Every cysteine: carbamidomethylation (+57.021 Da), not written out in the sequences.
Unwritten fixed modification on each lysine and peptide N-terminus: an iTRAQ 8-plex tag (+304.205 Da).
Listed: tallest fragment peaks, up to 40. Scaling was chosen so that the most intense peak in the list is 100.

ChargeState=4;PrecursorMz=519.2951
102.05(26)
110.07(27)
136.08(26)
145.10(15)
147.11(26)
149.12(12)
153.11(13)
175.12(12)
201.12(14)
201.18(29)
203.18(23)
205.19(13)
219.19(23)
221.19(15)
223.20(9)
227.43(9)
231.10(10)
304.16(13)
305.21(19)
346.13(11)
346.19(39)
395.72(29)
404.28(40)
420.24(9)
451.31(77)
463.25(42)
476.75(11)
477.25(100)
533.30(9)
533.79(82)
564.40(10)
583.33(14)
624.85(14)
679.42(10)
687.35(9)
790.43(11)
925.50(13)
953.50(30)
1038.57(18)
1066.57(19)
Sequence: DRDVYLVTEDLK, 0.99
Modifications: only the fixed ones | Molecular formula: C78[13C]14H152N22[15N]2O29 | Precursor error: -2.6 ppm | Organism: Capra hircus
Fragment assignments: 477.25 = b5++, 533.79 = b6++, 451.31 = y1+, 346.19 = b3++, 953.50 = b5+, 395.72 = b4++, 136.08 = immonium Y, 102.05 = immonium E, 1066.57 = b6+, 583.33 = b7++, 624.85 = b8-H2O++, 201.12 = internal VT, 925.50 = a5+, 790.43 = b4+, 564.40 = y2+, 679.42 = y3+, 231.10 = internal TE, 420.24 = b1+

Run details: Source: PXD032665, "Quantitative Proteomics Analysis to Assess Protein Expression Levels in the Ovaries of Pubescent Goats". Organism of origin: Capra hircus. Conditions of this sample: strain: Anhui white goat; material: ovary; itraq mix: prepubertal and pubertal ovaries. Cleaved with trypsin. Recorded on Q Exactive HF.